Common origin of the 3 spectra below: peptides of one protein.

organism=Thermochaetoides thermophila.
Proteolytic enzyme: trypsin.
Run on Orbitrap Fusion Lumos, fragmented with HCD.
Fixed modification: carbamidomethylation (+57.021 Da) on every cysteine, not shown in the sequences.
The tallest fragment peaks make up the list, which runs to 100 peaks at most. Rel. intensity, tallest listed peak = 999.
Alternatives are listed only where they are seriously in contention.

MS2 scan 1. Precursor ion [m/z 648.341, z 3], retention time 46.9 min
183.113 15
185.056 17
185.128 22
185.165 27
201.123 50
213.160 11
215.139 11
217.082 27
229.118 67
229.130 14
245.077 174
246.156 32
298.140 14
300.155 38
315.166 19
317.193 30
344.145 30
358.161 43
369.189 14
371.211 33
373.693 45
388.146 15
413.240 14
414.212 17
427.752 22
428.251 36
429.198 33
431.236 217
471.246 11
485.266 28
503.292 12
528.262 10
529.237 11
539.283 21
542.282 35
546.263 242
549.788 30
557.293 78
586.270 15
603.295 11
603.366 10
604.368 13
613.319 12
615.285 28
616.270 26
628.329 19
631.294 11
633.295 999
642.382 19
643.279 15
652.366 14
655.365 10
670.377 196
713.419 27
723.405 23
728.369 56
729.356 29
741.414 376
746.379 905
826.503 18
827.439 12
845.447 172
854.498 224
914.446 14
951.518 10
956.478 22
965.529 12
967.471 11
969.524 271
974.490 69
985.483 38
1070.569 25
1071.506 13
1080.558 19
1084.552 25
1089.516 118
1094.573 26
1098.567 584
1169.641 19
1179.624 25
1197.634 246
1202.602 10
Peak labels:
mz,ion
246.156,y(2)
317.193,y(3)
431.236,y(4)
546.263,y(5)
633.295,y(6)
746.379,y(7)
373.693,y(7) 2+
845.447,y(8)
974.490,y(9)
1089.516,y(10)
1202.602,y(11)
315.166,b(3)
428.251,b(4)
557.293,b(5)
670.377,b(6)
741.414,b(7)
371.211,b(7) 2+
854.498,b(8)
427.752,b(8) 2+
969.524,b(9)
485.266,b(9) 2+
1098.567,b(10)
549.788,b(10) 2+
1197.634,b(11)
229.130,y(2)-NH3
414.212,y(4)-NH3
529.237,y(5)-NH3
615.285,y(6)-H2O
616.270,y(6)-NH3
728.369,y(7)-H2O
729.356,y(7)-NH3
827.439,y(8)-H2O
956.478,y(9)-H2O
1071.506,y(10)-H2O
183.113,b(2)-NH3
298.140,b(3)-NH3
539.283,b(5)-H2O
652.366,b(6)-H2O
723.405,b(7)-H2O
951.518,b(9)-H2O
1080.558,b(10)-H2O
1179.624,b(11)-H2O
642.382,a(6)
713.419,a(7)
826.503,a(8)
1070.569,a(10)
1169.641,a(11)
185.128,IA internal
185.165,VL-CO internal
201.123,LS internal
213.160,VL internal
217.082,DE-CO internal
229.118,DL internal
245.077,DE internal
300.155,ADL internal
344.145,DEV internal
358.161,DLE internal
388.146,SDNA internal
413.240,IAID internal
429.198,ADLE internal
471.246,DLEI internal
Assignment: KADLEIAIDEVLSDNAAR
How sure: almost certain

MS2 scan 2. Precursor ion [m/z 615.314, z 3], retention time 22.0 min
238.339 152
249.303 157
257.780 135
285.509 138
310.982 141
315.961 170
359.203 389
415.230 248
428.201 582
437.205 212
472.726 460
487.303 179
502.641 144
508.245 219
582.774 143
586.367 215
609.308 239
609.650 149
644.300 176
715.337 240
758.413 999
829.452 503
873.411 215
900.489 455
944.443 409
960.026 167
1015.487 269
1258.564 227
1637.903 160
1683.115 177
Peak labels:
mz,ion
359.203,y(3)
487.303,y(4)
586.367,y(5)
758.413,y(7)
829.452,y(8)
415.230,y(8) 2+
900.489,y(9)
644.300,b(6)
715.337,b(7)
873.411,b(9)
437.205,b(9) 2+
944.443,b(10)
472.726,b(10) 2+
1015.487,b(11)
508.245,b(11) 2+
1258.564,b(14)
428.201,b(9)-H2O 2+
609.308,p-H2O 3+
Assignment: ERESAAATGAAAGDVKPSR
How sure: almost certain

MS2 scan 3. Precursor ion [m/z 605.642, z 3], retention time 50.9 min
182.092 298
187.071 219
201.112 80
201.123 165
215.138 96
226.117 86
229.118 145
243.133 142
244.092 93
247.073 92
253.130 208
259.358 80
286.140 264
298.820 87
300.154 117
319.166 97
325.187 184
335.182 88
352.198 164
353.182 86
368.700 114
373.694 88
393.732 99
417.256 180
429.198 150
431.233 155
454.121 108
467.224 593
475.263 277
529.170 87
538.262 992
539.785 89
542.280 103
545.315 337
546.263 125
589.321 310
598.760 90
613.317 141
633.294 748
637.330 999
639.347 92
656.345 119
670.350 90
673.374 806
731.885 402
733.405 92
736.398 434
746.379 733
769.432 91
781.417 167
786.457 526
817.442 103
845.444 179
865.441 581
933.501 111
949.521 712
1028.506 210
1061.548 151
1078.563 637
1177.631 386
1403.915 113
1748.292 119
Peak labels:
mz,ion
431.233,y(4)
546.263,y(5)
633.294,y(6)
746.379,y(7)
373.694,y(7) 2+
845.444,y(8)
637.330,y(12) 2+
187.071,b(2)
300.154,b(3)
429.198,b(4)
542.280,b(5)
613.317,b(6)
Assignment: ADLEIAIDEVLSDNAAR
How sure: almost certain

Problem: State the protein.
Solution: Uncharacterized protein (CTHT_0062310, G0SE39, Chaetomium thermophilum).

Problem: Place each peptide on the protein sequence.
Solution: KADLEIAIDEVLSDNAAR (31-48), ADLEIAIDEVLSDNAAR (32-48), ERESAAATGAAAGDVKPSR (73-91).

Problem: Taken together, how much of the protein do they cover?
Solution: The protein has 401 residues and they cover 37 of them (9%).